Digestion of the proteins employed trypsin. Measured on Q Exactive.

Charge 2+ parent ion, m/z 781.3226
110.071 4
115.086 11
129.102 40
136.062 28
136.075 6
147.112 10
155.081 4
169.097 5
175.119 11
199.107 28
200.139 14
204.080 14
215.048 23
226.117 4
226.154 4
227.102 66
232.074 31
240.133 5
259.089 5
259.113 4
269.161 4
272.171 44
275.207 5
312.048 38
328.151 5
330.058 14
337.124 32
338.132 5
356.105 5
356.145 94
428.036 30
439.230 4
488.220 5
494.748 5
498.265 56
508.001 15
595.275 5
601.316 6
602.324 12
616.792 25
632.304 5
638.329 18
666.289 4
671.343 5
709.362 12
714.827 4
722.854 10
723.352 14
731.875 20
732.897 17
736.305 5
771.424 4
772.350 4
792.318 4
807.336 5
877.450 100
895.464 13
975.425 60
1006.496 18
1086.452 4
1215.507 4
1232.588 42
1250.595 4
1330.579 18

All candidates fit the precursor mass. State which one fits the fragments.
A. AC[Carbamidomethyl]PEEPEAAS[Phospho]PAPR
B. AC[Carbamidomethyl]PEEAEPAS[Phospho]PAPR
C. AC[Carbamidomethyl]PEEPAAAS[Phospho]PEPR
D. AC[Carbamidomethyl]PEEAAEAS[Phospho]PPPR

Option C. Totals of matched b and y ions: 6 for A, 6 for B, 9 for C and 6 for D.

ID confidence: 99%
Ions assigned:
y9-H3PO4 877.450
internal PEE 356.145
internal PE 227.102
y9 975.425
y4 498.265
y2 272.171
y12-H3PO4 1232.588
b2 232.074
internal PE-CO 199.107
y12-H3PO4^2 616.792
y12 1330.579
y6-H3PO4 638.329
y10-H3PO4 1006.496
a2 204.080
y7-H3PO4 709.362
y1 175.119
internal PEEPAA 595.275
internal PA 169.097
internal PAA 240.133
y6 736.305
internal PEE-H2O 338.132
y9^2 488.220
y7 807.336
y11-H2O 1215.507
y10-H2O 1086.452
y9-H3PO4^2 439.230